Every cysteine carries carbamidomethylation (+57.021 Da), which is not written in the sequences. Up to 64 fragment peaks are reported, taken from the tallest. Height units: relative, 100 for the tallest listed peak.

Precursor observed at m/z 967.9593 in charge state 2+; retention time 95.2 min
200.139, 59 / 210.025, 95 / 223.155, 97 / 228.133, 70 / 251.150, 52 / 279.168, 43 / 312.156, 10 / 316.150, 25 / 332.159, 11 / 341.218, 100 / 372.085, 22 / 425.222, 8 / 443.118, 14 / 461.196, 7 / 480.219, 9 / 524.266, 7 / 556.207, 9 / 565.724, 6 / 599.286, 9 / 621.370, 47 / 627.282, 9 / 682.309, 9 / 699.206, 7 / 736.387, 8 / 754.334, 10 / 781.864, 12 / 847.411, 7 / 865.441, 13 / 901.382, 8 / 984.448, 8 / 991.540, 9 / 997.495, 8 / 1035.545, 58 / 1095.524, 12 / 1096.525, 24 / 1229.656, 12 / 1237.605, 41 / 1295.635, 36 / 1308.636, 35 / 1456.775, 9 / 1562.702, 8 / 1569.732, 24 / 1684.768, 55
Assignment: HIDNFASDGIEDSVLFR - very likely, 90%
Mods: none
Monoisotopic mass: 1933.9170 Da
Bond coverage: 9 of 16
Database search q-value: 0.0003
Protein match: Uncharacterized protein (LOC106570873, A0ABM3CXL7)
Organism: Salmo salar
Observed mass: 1933.904 Da
Ions assigned: 223.155: a2 | 251.150: b2 | 480.219: b4 | 621.370: y5 | 627.282: b5 | 736.387: y6 | 865.441: y7 | 1035.545: y9 | 1237.605: y11 | 1308.636: y12 | 1569.732: y14 | 1684.768: y15

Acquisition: The material is from Salmo salar. Recorded for this sample: material: blood plasma. The enzyme used for digestion was trypsin. These spectra were measured on Q Exactive.